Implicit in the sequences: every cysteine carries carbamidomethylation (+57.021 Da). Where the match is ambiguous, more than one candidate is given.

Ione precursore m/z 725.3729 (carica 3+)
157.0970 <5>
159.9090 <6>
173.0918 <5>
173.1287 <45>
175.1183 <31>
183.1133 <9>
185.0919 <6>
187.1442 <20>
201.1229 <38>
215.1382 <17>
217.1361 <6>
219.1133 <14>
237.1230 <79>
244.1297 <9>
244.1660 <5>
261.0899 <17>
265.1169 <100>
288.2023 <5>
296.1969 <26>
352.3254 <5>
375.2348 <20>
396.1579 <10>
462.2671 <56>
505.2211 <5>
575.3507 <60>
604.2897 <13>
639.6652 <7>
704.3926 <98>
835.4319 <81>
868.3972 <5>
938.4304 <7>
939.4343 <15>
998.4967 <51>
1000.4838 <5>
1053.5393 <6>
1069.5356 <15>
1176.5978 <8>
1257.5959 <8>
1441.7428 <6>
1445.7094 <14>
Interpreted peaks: y1+ +R = 175.1183, y2+ +L = 288.2023, y3+ +S = 375.2348, y4+ +S = 462.2671, y5+ +L = 575.3507, y6+ +E = 704.3926, y7+ +M = 835.4319, y8+ +Y = 998.4967, y9+ +A = 1069.5356, b2+ +VT = 201.1229, b12+ = 1176.5978, b2-H2O+ = 183.1133, b3-H2O+ = 296.1969, a2+ = 173.1287, int(TA) = 173.0918, int(TI-CO) = 187.1442, int(TI) = 215.1382, int(DK) = 244.1297, int(ME) = 261.0899
Best hit: VTITADKSTSTAYMELSSLR
Chance of being right: 0.99
Modified residues: none | Molecular formula: C92H156N24O34S | Matched intensity: 65% | Neutral mass: 2173.097 Da | Stretches of unproven order: V1-T2, I3-T11

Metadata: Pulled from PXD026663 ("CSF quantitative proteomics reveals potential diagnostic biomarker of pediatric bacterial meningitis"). Sample: Homo sapiens. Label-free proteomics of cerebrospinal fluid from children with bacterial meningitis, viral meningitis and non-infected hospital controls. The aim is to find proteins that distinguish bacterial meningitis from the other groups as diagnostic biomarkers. Protein cleavage by trypsin. Instrument used: Q Exactive. The software merged each recognised isotope cluster into one peak at charge 1.